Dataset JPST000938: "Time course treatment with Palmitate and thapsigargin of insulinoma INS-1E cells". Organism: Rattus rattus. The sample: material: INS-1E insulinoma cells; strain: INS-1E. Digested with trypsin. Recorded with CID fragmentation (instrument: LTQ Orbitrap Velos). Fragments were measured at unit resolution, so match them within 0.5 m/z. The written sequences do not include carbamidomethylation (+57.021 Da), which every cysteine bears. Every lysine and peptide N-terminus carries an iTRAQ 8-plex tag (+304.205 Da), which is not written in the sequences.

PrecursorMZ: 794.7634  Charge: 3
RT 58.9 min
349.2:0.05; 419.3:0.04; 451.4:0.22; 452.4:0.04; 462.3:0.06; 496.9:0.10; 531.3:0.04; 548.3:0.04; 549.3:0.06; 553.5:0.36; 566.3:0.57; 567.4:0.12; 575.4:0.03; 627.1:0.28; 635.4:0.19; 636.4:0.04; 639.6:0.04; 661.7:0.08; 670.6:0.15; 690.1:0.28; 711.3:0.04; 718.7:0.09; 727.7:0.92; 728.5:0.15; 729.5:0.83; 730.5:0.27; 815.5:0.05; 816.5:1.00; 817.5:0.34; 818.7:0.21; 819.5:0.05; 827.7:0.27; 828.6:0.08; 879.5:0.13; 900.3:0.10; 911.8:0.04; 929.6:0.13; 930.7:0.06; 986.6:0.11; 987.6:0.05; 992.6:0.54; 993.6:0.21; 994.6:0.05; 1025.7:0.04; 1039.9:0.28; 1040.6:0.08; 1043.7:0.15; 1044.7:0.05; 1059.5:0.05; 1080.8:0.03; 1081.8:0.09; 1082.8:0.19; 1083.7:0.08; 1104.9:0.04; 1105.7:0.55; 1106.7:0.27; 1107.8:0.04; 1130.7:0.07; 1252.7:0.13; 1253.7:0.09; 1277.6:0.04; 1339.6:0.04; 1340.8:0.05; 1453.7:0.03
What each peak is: {"b1": 419.3, "y1": 451.4, "y1 isotope": 452.4, "b6++": 496.9, "y2-H2O": 548.3, "b7++": 553.5, "y2 or y8++": 566.3, "b8++": 627.1, "b3": 635.4, "b3 isotope": 636.4, "y9++": 639.6, "b9-H2O++": 661.7, "b9++": 670.6, "b10-H2O++": 690.1, "b11-H2O++": 718.7, "b11++": 727.7, "y3": 729.5, "y3 isotope": 730.5, "y4": 816.5, "y4 isotope": 817.5, "b13++": 827.7, "b5": 879.5, "b14-H2O++": 900.3, "y5": 929.6, "y5 isotope": 930.7, "y6": 986.6, "y6 isotope": 987.6, "b6": 992.6, "b6 isotope": 993.6, "y7-H2O": 1025.7, "y7": 1043.7, "y7 isotope": 1044.7, "b7": 1105.7, "b7 isotope": 1106.7, "y8": 1130.7, "b8": 1252.7, "b8 isotope": 1253.7, "y9": 1277.6, "b11": 1453.7}
Candidate: NSEPFIIFSGGLSYDK (near certain)
Mods: only the fixed ones
Molecular formula: C96[13C]14H168N24[15N]2O32
Theoretical neutral mass: 2381.2728 Da
Cleavages seen: 12 of 15
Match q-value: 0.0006
Protein: Syntaxin binding protein 5L (Stxbp5l, D3ZU84)
Position in protein: 317-332
Observed mass: 2381.268 Da
Residues whose order the peaks leave open: S2-E3, P4-F5, Y14-D15